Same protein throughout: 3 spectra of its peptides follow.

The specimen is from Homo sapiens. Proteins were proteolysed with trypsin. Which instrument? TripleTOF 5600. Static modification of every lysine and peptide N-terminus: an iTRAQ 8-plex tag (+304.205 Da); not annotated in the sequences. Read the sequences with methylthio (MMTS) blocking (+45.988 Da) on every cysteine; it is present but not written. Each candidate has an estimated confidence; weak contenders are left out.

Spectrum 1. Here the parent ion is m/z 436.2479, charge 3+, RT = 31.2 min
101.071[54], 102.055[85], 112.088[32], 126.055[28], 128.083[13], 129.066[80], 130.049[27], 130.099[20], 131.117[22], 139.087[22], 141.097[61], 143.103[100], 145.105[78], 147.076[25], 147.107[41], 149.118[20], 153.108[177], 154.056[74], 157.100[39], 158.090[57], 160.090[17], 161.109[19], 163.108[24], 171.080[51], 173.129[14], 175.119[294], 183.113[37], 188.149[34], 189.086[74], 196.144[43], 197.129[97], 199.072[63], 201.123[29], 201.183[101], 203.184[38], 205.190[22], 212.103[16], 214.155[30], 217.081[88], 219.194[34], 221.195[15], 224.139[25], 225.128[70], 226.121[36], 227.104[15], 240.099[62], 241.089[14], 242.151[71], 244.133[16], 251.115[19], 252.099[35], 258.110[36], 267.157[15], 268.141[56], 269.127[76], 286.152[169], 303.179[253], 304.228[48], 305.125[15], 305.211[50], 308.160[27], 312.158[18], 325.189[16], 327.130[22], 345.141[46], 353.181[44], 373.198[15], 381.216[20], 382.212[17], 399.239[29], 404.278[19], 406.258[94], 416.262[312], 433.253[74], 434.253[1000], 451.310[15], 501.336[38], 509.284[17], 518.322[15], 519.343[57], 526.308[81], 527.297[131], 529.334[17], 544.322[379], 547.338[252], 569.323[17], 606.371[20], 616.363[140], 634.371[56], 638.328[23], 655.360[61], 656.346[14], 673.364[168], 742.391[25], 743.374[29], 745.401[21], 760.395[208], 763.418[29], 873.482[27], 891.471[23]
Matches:
1) ELSEQIQR (99%)
What each peak is: Imm-Q (101.071); Imm-E (102.055); Imm-R-NH3 (112.088); y1-NH3 (158.090); internal LS-CO (173.129); y1 (175.119); internal LS-H2O (183.113); internal SE-CO (189.086); internal SE-H2O (199.072); internal LS (201.123); internal QI-CO (214.155); internal SE (217.081); y5 3+ (225.128); internal EQ-H2O (240.099); internal QI (242.151); internal EQ (258.110); y2-NH3 (286.152); y2 (303.179); intact tag (305.211); internal SEQ-H2O (327.130); internal SEQ (345.141); y3-NH3 (399.239); a1 (406.258); y3 (416.262); b1 (434.253); a2 (519.343); y4-H2O (526.308); y4-NH3 (527.297); b2-H2O (529.334); y4 (544.322); b2 (547.338); a3 (606.371); b3-H2O (616.363); b3 (634.371); y5-H2O (655.360); y5-NH3 (656.346); y5 (673.364); y6-H2O (742.391); y6-NH3 (743.374); b4-H2O (745.401); y6 (760.395); b4 (763.418); y7 (873.482); b5 (891.471)

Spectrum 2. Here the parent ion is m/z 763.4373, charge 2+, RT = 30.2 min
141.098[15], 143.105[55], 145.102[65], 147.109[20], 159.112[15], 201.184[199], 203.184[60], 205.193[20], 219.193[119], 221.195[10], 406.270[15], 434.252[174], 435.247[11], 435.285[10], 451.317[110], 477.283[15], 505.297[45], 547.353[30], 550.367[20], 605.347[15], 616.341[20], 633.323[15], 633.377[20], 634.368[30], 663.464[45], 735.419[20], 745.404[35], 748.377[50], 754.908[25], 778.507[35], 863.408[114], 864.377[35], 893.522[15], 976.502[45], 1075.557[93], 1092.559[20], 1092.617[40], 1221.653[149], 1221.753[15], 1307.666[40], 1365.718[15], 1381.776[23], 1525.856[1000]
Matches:
1) EAQDDLVK (99%)
What each peak is: b1 (434.252); y1 (451.317); b2 (505.297); a3 (605.347); y3 (663.464); b4 (748.377); y4 (778.507); b5 (863.408); y5 (893.522); b6 (976.502); b7 (1075.557); y7 (1092.617)

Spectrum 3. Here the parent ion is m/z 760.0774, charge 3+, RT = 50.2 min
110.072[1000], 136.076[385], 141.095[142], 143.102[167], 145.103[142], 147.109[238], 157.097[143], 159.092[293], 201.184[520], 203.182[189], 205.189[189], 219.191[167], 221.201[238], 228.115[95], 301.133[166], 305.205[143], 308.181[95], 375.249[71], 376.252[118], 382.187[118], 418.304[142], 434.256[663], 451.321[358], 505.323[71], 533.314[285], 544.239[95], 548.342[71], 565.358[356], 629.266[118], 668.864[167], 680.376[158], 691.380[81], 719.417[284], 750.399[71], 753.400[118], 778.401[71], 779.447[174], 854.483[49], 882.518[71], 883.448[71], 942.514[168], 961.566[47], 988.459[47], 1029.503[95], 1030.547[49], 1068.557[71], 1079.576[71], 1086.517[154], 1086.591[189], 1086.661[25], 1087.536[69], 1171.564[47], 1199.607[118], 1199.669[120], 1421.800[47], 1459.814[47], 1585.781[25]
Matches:
1) EVWYFGLHYVDNK (99%)
What each peak is: Imm-H (110.072); Imm-Y (136.076); Imm-W (159.092); b1 (434.256); y1 (451.321); a2 (505.323); b2 (533.314); y2-NH3 (548.342); y2 (565.358); b8 2+ (668.864); y3 (680.376); b3 (719.417); b9 2+ (750.399); y4 (779.447); y5 (942.514); b6-H2O (1068.557); y6 (1079.576)

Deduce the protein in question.
Ezrin (EZR, P15311).

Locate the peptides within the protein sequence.
EVWYFGLHYVDNK (41-53), ELSEQIQR (364-371), EAQDDLVK (451-458).

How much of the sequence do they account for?
Of the 586 residues in the protein, the peptides cover 29, or 5%.